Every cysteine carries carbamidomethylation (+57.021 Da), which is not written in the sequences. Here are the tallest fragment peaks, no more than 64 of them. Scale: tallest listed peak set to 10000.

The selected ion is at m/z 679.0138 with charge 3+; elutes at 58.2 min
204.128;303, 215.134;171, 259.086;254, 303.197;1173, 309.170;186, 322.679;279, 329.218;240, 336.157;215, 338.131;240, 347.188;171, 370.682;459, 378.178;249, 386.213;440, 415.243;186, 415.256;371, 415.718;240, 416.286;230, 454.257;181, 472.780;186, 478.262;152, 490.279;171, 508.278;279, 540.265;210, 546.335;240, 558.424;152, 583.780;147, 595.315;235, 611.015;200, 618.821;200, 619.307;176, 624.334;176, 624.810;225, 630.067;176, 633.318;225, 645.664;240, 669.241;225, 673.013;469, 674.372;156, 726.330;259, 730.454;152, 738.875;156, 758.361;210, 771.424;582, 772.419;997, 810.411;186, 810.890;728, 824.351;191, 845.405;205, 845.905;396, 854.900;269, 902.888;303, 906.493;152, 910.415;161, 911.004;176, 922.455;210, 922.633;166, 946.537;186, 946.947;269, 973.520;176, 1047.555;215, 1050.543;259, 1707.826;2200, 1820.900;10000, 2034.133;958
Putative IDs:
* TILSGIHSYYEPEELVGK [90%]
Modifications: none
Theoretical neutral mass: 2034.0310 Da
Precursor mass error: -5.6 ppm
Matched intensity: 57%
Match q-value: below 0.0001
Precursor neutral mass: 2034.020 Da
Residues whose order the peaks leave open: T1-I2, G5-E11, V16-K18
Annotation: 303.20 y3, 386.21 y7^2, 415.26 b4, 416.29 y4, 673.01 p-H2O^3, 674.37 y6, 771.42 y7, 810.89 y14^2, 845.41 y15-H2O^2, 845.91 y15-NH3^2, 1707.83 y15, 1820.90 y16

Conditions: Proteolysis: trypsin.